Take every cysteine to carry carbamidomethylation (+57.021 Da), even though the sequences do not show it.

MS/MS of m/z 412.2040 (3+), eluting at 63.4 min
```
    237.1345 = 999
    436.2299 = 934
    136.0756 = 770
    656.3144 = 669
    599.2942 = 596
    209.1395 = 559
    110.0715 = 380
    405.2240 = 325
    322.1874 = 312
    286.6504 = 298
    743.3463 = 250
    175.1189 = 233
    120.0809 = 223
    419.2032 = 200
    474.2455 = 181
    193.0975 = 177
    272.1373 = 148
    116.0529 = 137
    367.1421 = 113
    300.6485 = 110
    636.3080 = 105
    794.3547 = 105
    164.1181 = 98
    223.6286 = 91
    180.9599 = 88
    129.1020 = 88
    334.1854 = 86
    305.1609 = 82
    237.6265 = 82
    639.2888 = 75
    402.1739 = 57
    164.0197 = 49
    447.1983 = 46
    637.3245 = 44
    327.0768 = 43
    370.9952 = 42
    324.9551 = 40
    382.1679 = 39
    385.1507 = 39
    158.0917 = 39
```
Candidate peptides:
#1 HVPASSGYNFR (almost certain, 99%)
Modified residues: none
Molecular formula: C55H79N17O16
Calculated monoisotopic mass: 1233.5891 Da
Explained intensity: 79%
Protein match: P2X purinoceptor 2 (P2RX2, Q9UBL9)
Measured neutral mass: 1233.590 Da
Fragment annotation: 110.07 = imm(H), 120.08 = imm(F), 136.08 = imm(Y), 158.09 = y1-17, 175.12 = y1, 209.14 = a2, 237.13 = b2, 237.63 = b5-18^2+, 305.16 = y2-17, 322.19 = y2, 334.19 = b3, 405.22 = b4, 419.20 = y3-17, 436.23 = y3, 474.25 = b5-18, 599.29 = y4, 636.31 = b7, 639.29 = y5-17, 656.31 = y5, 743.35 = y6

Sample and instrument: The sample is from Homo sapiens. Proteins were cut into peptides with trypsin. Fragmentation was carried out by HCD.